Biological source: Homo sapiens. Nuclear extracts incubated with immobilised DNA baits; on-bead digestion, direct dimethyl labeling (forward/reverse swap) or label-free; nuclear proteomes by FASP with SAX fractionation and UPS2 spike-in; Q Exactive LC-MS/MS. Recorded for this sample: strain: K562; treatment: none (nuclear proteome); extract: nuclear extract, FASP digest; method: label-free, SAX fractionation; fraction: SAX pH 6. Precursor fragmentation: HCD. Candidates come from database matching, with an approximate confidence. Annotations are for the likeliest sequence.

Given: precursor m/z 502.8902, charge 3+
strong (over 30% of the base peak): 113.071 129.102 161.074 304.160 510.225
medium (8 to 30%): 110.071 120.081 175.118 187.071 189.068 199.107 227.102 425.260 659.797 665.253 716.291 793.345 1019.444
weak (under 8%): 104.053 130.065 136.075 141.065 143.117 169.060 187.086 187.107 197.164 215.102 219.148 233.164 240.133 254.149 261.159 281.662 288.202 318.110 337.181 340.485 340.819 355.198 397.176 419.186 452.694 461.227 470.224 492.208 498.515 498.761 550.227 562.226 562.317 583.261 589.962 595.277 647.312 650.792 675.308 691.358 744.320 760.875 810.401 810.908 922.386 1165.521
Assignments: y8^2 510.225 | y2 304.160 | a2 161.074 | y8 1019.444 | b2 189.068 | y1 175.118 | y11^2 659.797 | PE internal 227.102 | y6 793.345 | y5 665.253 | EG internal 187.071 | PEKDMD internal 716.291 | PE-28 internal 199.107 | y7 922.386 | y11-18^2 650.792 | y4 550.227 | imm(M) 104.053 | PEK internal 355.198 | PEKD internal 470.224 | y10^2 595.277 | EG-18 internal 169.060 | y6^2 397.176 | y3 419.186 | y7-18^2 452.694 | b3 318.110
ID: GMEGIPEKDMDER
Confidence: 0.99
Other contenders: none
PTMs: none | Monoisotopic mass: 1505.6490 Da | Error: -0.2 ppm | Backbone bonds with an ion: 10 of 12 | Neutral mass: 1505.649 Da